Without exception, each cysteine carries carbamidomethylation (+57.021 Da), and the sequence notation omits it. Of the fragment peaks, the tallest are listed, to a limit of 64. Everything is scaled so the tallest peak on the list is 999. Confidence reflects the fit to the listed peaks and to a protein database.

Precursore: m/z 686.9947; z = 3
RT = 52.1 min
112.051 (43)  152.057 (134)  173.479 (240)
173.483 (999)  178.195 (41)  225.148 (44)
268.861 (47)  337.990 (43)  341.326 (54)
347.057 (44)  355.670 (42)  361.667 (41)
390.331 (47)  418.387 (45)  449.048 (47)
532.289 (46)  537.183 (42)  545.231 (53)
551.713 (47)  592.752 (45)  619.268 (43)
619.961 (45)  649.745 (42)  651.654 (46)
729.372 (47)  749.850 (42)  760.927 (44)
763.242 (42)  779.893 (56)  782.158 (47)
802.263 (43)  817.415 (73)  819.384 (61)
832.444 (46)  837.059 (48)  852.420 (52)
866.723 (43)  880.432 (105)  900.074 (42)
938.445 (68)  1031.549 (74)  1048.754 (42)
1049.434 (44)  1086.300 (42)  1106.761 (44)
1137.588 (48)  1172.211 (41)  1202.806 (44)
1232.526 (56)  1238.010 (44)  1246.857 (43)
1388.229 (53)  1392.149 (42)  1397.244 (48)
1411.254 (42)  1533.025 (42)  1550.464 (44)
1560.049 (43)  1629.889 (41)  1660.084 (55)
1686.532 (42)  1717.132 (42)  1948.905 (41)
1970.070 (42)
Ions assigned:
817.415 → y7
1031.549 → y9
729.372 → y13^2
779.893 → y14^2
880.432 → y17^2
Ranked matches:
#1 [Acetyl]-AADGGSTSTTHTLSANQELR [90%]
PTMs: acetylation on the N-terminus
Formula: C82H135N27O35
Calculated monoisotopic mass: 2057.9614 Da
Error: +0.4 ppm
Explained intensity: 8%
Measured neutral mass: 2057.962 Da
Residues whose order the peaks leave open: A1-D3, G4-S6, S8-H11, T12-L13, S14-R20

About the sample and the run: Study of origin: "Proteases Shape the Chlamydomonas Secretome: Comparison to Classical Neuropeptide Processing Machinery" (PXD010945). Source species: Chlamydomonas reinhardtii. Sample conditions: material: soluble secretome of mating gametes; extract: SDS-PAGE gel slice, tryptic digest. Peptides were produced with trypsin as the protease. Run on Orbitrap Fusion, fragmented with HCD.